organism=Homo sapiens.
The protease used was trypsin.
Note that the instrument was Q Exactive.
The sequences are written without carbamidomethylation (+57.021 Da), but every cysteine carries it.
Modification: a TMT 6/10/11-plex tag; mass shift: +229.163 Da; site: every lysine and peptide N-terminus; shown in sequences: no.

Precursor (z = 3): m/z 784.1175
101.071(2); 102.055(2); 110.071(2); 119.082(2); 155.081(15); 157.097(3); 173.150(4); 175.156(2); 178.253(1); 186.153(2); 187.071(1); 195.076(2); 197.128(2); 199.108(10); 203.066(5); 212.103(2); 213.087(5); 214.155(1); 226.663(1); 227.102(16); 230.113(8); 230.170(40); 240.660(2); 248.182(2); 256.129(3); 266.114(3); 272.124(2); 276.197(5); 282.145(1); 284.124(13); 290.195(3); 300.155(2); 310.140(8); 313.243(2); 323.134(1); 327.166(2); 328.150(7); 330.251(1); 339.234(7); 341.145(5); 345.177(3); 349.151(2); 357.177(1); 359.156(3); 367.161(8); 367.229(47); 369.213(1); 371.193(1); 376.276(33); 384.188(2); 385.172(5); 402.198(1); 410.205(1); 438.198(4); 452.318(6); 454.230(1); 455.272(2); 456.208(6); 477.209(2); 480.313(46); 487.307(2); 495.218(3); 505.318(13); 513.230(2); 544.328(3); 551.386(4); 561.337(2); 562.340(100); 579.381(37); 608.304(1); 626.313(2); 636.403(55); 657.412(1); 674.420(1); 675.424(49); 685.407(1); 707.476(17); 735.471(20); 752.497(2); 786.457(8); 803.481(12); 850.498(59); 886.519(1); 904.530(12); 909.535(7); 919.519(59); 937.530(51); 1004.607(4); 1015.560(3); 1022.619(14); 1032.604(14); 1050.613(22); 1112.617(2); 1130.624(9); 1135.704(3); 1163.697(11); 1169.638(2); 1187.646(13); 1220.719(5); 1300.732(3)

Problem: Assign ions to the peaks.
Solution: y(1) +K at 376.28 | y(2) +E at 505.32 | y(3) +G at 562.34 | y(4) +I at 675.42 | y(5) +Q at 803.48 | y(6) +T at 904.53 | y(8) +PE at 1130.62 | y(9) +G at 1187.65 | y(10) +I at 1300.73 | b(1) +H at 367.23 | b(2) +L at 480.31 | b(2)^2 at 240.66 | b(3) +V at 579.38 | b(3)^2 at 290.20 | b(4) +G at 636.40 | b(5) +V at 735.47 | b(6) +D at 850.50 | b(7) +S at 937.53 | b(8) +L at 1050.61 | b(9) +I at 1163.70 | b(10) +G at 1220.72 | y(2)-H2O at 487.31 | y(3)-H2O at 544.33 | y(4)-H2O at 657.41 | y(5)-NH3 at 786.46 | y(6)-H2O at 886.52 | y(7)-H2O at 1015.56 | y(8)-H2O at 1112.62 | y(9)-H2O at 1169.64 | b(7)-H2O at 919.52 | b(8)-H2O at 1032.60 | a(1) at 339.23 | a(2) at 452.32 | a(3) at 551.39 | a(5) at 707.48 | a(7) at 909.54 | a(8) at 1022.62 | a(9) at 1135.70 | internal GP at 155.08 | internal VG at 157.10 | internal GE at 187.07 | internal PE-CO at 199.11 | internal DS at 203.07 | internal TQ-H2O at 212.10 | internal PE at 227.10 | internal TQ at 230.11 | internal GPE-H2O at 266.11 | internal GVD at 272.12 | internal IGE-H2O at 282.15 | internal GPE at 284.12 | internal IGE at 300.16 | internal PET-H2O at 310.14 | internal PET at 328.15 | internal ETQ-H2O at 341.15 | internal ETQ at 359.16 | internal VGVD at 371.19 | internal GPET at 385.17 | internal PETQ at 456.21 | internal PETQIG at 626.31 | Q immonium at 101.07 | E immonium at 102.06 | H immonium at 110.07 | cleaved tag at 230.17

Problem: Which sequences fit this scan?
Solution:
  HLVGVDSLIGPETQIGEK (confidence 0.99)